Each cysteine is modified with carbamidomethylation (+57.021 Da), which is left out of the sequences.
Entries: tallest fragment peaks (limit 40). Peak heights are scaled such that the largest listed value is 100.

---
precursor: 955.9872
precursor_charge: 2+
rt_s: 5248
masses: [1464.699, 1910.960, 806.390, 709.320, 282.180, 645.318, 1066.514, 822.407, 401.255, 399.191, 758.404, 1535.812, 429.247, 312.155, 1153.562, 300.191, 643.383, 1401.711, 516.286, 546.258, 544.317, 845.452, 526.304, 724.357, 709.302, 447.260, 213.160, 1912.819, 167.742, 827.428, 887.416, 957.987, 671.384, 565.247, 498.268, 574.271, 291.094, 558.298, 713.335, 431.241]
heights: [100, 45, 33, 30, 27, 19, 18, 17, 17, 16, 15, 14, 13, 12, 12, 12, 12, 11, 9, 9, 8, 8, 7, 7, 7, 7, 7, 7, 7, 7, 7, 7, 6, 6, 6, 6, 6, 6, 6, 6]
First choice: VLSFPVDSPFIGTM(+15.99)EQK [high]
Formula: C87H135N19O27S; Calculated mass: 1909.9496 Da; Bond coverage: 9 of 16; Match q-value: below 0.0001; Source protein: Ubiquitin carboxyl-terminal hydrolase 11 (ubp11, Q9UUD6); Taxon: Schizosaccharomyces pombe; Observed mass: 1909.960 Da; Residues whose order the peaks leave open: V1-L2, P9-F10, G12-K17
Identified fragments: 709.320 = y6 | 822.407 = y7 | 1066.514 = y9 | 1153.562 = y10 | 1464.699 = y13 | 806.390 = y14^2 | 213.160 = b2 | 300.191 = b3 | 447.260 = b4 | 544.317 = b5 | 643.383 = b6 | 758.404 = b7 | 845.452 = b8 | 645.318 = y6-CH4SO | 282.180 = b3-H2O | 429.247 = b4-H2O | 526.304 = b5-H2O | 827.428 = b8-H2O | 1910.960 = precursor | 312.155 = int. PVD | 516.286 = int. PFIGT

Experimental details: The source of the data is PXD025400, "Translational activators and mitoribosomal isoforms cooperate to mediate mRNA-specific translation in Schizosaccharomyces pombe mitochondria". Species sampled: Schizosaccharomyces pombe 927. Conditions of this sample: material: mitochondria; extract: anti-cMyc immunoprecipitate. The sample was digested using trypsin. The data come from timsTOF Pro.